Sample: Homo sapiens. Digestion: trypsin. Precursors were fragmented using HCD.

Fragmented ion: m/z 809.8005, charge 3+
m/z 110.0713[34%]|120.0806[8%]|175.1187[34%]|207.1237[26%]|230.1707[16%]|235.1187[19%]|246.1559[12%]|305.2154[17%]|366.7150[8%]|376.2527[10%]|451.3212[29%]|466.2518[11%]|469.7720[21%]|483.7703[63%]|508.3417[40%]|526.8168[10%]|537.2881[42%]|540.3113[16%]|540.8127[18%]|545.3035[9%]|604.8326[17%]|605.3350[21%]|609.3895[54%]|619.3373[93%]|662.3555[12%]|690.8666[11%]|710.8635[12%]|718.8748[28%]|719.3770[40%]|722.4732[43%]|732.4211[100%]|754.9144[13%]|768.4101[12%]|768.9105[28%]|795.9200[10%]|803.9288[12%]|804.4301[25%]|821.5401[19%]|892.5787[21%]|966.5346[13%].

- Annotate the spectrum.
  451.3212: y1 +K(tmtpro)
508.3417: y2 +G
609.3895: y3 +T
722.4732: y4 +L
821.5401: y5 +V
892.5787: y6 +A
376.2527: b1 +(tmtpro)-A
619.3373: b3 +QD
732.4211: b4 +L
966.5346: b6 +PH
483.7703: b6++
540.3113: b7++ +I
604.8326: b8++ +E
718.8748: b11++ +NGG
768.4101: b12++ +V
803.9288: b13++ +A
207.1237: internal PH-CO
235.1187: internal PH
110.0713: imm. H
305.2154: cleaved tag
540.8127: b7++ isotope
605.3350: b8++ isotope
719.3770: b11++ isotope

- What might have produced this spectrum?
  (tmtpro)-AQDLPHIENGGVAVLTGK(tmtpro)
Assignment confidence: very strong

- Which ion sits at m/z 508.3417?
  That's y2 at m/z 508.3417, in other words the last 2 residues (GK), charge 1+.

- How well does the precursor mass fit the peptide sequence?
  Theory gives m/z 809.7999; the error is then +0.7 ppm.